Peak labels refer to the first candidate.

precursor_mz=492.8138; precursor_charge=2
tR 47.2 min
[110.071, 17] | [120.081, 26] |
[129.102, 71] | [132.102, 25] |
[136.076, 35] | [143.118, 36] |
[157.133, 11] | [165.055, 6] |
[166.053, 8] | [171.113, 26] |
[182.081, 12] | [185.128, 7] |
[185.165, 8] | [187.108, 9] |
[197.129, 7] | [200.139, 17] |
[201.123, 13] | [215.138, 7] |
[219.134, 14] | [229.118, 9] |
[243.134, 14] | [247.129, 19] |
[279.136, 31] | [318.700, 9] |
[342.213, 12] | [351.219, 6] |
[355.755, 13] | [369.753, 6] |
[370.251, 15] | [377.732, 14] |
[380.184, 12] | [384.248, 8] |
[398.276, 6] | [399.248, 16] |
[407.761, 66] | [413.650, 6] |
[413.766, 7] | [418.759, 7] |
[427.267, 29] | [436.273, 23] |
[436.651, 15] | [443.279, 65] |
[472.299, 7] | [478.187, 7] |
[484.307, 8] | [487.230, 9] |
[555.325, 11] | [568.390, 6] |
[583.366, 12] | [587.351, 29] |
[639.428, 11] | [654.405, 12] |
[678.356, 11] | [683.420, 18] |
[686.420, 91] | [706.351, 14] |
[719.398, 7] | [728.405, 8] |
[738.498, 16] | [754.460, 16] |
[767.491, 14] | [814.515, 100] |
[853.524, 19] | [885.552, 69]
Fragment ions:
y1	132.102
y2	247.129
y5	587.351
y6	686.420
y7	814.515
y7(2+)	407.761
y8	885.552
y8(2+)	443.279
b2	171.113
b4	398.276
b7	738.498
b7(2+)	369.753
b8	853.524
b8(2+)	427.267
y2-H2O	229.118
y7-NH3(2+)	399.248
a2	143.118
internal-AL-CO	157.133
internal-AL	185.128
internal-AK	200.139
Likeliest peptide: VAKVRALDL
Match confidence: 0.99
Not ruled out: -
Mods: none
Formula: C44H81N13O12
Protein's organism: Homo sapiens

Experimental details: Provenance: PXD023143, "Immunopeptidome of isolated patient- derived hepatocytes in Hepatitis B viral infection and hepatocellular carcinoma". The sample under study is from Homo sapiens. Sample details: extract: HLA-I bound peptides (immunoprecipitation). Measurement was carried out with no protease digestion. The instrument was Orbitrap Fusion Lumos, and the fragmentation method was HCD.